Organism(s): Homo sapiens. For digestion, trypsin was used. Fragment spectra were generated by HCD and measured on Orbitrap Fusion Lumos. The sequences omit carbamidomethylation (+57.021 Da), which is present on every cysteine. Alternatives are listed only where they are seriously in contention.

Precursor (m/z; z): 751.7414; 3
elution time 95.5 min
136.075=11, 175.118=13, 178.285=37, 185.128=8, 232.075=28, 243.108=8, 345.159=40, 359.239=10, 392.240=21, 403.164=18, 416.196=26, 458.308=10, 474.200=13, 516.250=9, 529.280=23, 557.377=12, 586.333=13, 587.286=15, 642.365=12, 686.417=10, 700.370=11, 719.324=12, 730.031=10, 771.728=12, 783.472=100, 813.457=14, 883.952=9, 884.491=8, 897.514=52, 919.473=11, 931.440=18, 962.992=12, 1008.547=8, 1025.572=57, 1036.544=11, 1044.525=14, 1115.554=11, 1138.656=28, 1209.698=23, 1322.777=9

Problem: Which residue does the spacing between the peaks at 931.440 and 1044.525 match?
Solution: Measured gap 113.085 versus residue mass 113.084: a match to leucine or isoleucine (L/I).

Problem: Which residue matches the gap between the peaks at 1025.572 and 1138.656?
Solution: The gap comes to 113.084. The residue that fits is leucine or isoleucine (L/I), residue mass 113.084.

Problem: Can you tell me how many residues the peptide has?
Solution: 20 amino acid residues.

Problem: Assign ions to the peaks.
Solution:
mz,ion
175.118,y(1) +R
359.239,y(3) +AL
458.308,y(4) +V
557.377,y(5) +V
686.417,y(6) +E
783.472,y(7) +P
392.240,y(7)++
897.514,y(8) +N
1025.572,y(9) +Q
1138.656,y(10) +L
1209.698,y(11) +A
1322.777,y(12) +L
232.075,b(2) +AC
345.159,b(3) +I
416.196,b(4) +A
529.280,b(5) +I
642.365,b(6) +I
931.440,b(8) +CE
1044.525,b(9) +L
1115.554,b(10) +A
1008.547,y(9)-NH3
185.128,int(IA)
243.108,int(QN)
403.164,int(ICE)
474.200,int(CELA)
516.250,int(IICE)

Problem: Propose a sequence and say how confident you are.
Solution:
1. ACIAIICELALQNPEVVALR (confident)

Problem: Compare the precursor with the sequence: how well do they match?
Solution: Calc. m/z 751.7413, error +0.1 ppm.

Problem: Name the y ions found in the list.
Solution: y1, y3, y4, y5, y6, y7, y8, y9, y10, y11 and y12.

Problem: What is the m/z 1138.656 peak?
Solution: m/z 1138.656, ion y(10), the last 10 residues (LQNPEVVALR), charge 1+.